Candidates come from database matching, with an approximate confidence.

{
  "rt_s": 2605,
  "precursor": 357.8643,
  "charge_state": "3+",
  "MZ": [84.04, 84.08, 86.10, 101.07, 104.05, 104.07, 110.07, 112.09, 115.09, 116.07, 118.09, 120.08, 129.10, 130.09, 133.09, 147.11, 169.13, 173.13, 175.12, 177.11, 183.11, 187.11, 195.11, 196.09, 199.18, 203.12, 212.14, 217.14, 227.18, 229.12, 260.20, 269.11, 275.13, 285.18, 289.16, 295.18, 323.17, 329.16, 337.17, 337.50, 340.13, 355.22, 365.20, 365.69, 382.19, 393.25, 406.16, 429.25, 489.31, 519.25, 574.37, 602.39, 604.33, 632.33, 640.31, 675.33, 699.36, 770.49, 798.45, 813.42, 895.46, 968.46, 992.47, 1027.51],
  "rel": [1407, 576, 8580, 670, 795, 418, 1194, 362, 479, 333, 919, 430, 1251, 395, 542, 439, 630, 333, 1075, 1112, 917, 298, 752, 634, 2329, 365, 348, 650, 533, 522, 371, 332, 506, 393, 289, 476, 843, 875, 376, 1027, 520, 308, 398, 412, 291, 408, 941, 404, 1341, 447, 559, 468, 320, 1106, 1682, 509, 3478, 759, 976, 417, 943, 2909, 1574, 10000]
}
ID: ILMHHPPQV
Confidence: 95%
Could also be: none found
PTMs: none | Mass error: +1.4 ppm | Explained intensity: 30% | Bond coverage: 5 of 8 | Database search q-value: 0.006 | Neutral mass: 1070.571 Da
Fragment annotation:
86.10,Imm-L/I
199.18,a2
84.04,Imm-Q-NH3
110.07,Imm-H
632.33,b5
406.16,internal-MHH
118.09,y1
104.05,Imm-M
101.07,Imm-Q
227.18,b2
229.12,y2-NH3
365.20,b6++
382.19,internal-LMH
289.16,y5++

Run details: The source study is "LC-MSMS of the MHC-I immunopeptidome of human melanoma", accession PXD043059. Organism: Homo sapiens. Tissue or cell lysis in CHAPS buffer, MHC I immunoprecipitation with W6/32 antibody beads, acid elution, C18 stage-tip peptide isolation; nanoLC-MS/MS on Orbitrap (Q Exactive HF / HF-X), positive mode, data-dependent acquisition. Sample conditions: extract: MHC class I immunoprecipitated peptides. The experiment did not involve protease digestion of the sample.